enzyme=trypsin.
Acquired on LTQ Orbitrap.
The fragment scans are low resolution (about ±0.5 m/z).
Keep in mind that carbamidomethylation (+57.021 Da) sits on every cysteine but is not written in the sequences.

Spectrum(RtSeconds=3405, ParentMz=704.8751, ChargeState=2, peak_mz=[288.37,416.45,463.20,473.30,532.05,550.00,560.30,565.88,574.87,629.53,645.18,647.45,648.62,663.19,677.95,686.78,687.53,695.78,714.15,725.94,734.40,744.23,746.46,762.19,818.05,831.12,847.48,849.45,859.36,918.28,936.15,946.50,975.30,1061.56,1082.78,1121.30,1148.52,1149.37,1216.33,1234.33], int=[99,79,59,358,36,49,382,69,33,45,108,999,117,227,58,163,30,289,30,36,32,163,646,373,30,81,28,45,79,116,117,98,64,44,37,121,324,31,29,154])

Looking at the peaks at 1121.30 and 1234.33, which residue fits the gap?
A difference of 113.03 is observed; it matches leucine or isoleucine (L/I), residue mass 113.08.

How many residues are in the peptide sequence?
The peptide is 13 residues long.

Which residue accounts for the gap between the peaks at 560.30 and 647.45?
The residue mass of serine (S) is 87.03, which matches the gap of 87.15.

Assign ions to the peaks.
288.37 is y2 +IR, 416.45 is y3 +Q, 473.30 is y4 +G, 560.30 is y5 +S, 647.45 is y6 +S, 746.46 is y7 +V, 859.36 is y8 +L, 946.50 is y9 +S, 1061.56 is y10 +D, 1148.52 is y11 +S, 574.87 is y11++, 463.20 is b4, 663.19 is b6 +SL, 762.19 is b7 +V, 849.45 is b8 +S, 936.15 is b9 +S, 1121.30 is b11 +GQ, 1234.33 is b12 +I, 565.88 is y11-H2O++, 645.18 is b6-H2O, 744.23 is b7-H2O, 918.28 is b9-H2O, 975.30 is b10-H2O, 734.40 is a7, 695.78 is parent-H2O++, 648.62 is y6 iso1, 1149.37 is y11 iso1

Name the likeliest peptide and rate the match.
1. IFSDSLVSSGQIR, 0.99

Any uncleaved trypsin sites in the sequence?
There are none.

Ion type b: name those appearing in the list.
b4, b6, b7, b8, b9, b11 and b12.